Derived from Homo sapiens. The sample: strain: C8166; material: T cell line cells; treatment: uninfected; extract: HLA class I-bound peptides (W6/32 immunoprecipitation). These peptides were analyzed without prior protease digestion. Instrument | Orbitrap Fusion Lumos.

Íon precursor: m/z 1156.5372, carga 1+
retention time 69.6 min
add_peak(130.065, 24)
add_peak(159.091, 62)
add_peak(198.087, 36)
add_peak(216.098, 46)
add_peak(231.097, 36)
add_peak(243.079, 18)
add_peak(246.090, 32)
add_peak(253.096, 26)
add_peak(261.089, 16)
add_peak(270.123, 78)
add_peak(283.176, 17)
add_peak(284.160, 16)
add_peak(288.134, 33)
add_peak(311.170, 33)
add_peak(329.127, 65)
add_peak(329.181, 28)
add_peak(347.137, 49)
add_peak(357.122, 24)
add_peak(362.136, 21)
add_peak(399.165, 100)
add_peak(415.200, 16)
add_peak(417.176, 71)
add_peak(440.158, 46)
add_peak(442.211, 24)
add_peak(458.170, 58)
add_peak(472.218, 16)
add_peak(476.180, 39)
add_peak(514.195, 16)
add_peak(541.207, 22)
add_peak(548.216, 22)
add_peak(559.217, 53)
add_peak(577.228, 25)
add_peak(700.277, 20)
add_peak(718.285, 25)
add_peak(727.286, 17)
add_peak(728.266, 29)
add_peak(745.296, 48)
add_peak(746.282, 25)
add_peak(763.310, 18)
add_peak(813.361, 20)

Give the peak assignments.
* 417.176 = b3
* 329.127 = int MNT-18
* 159.091 = immonium W
* 347.137 = int MNT
* 745.296 = b6-18
* 476.180 = int TEMN
* 288.134 = b2
* 311.170 = int NTI-18
* 329.181 = int NTI
* 746.282 = b6-17
* 548.216 = b4
* 362.136 = int TEM
* 763.310 = b6

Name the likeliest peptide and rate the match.
WTEMNTIVY
Confidence: 98%

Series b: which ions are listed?
b2, b3, b4 and b6.

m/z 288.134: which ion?
m/z 288.134 is due to b2, that is, the first 2 residues (WT), charge 1+.

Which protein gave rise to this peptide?
Chromodomain-helicase-DNA-binding protein 8 (CHD8, Q9HCK8), residues 881 to 889.

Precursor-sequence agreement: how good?
Taking 1156.5343 as the calculated m/z, the error equals +2.5 ppm.